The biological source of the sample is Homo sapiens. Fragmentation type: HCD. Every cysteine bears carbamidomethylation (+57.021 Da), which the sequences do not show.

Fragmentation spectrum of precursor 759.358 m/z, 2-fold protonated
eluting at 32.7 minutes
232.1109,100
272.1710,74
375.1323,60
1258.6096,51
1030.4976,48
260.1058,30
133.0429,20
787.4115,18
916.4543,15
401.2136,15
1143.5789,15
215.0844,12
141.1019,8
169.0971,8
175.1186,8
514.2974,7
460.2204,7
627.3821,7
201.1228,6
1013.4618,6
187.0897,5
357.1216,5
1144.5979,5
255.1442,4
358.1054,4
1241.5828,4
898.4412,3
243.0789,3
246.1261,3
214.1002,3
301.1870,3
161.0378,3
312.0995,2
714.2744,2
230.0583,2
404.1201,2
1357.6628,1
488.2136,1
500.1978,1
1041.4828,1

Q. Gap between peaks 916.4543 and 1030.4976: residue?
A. A gap of 114.0433 fits asparagine (N), residue mass 114.0429.

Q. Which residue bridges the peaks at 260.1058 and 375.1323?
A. Taking the difference yields 115.0265, in agreement with aspartate (D), residue mass 115.0269.

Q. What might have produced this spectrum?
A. CVDINECLLEPR (confidence 99%)

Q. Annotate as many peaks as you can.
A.
a1 133.0429
y1 175.1186
a2 232.1109
y2-NH3 255.1442
b2 260.1058
y2 272.1710
b3-H2O 357.1216
b3 375.1323
y3 401.2136
internal-NEC 404.1201
a4 460.2204
b4 488.2136
y4 514.2974
y5 627.3821
b6-NH3 714.2744
y6 787.4115
y7-H2O 898.4412
y7 916.4543
y8-NH3 1013.4618
y8 1030.4976
y9 1143.5789
y10-NH3 1241.5828
y10 1258.6096

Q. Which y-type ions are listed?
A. y1, y2, y3, y4, y5, y6, y7, y8, y9 and y10.